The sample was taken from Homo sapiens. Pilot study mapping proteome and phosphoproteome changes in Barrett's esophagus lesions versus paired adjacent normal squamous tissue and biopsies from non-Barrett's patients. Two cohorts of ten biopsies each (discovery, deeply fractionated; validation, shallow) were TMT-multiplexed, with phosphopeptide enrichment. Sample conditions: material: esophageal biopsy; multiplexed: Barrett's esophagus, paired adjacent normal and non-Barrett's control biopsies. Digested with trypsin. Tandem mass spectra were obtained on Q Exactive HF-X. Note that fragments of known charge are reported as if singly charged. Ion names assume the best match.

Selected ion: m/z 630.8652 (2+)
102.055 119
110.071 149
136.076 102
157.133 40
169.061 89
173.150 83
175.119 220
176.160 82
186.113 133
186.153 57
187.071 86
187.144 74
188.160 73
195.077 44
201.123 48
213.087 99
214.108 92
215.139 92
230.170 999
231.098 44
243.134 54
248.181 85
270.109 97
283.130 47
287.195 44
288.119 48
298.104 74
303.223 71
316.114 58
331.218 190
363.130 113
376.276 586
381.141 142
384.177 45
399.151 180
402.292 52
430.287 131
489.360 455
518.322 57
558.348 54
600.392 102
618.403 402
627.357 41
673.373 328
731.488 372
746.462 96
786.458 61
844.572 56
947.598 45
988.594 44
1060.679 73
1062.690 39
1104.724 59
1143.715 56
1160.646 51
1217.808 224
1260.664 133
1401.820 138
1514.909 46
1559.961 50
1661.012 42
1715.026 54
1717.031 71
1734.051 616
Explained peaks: {"a1": 102.055, "b2-H2O": 169.061, "b2": 187.071, "whole tag": 230.170, "a3": 288.119, "b3-H2O": 298.104, "b3": 316.114, "y1": 376.276, "b4-H2O": 399.151, "y2": 489.360, "y3-H2O": 600.392, "y3": 618.403, "y4": 731.488, "y5": 844.572}
Assignment: EGETIIELK(tmt) 99%
Molecular formula: C53[13C]4H98N11[15N]O19 | Matched intensity: 43% | Bond coverage: 7 of 8 | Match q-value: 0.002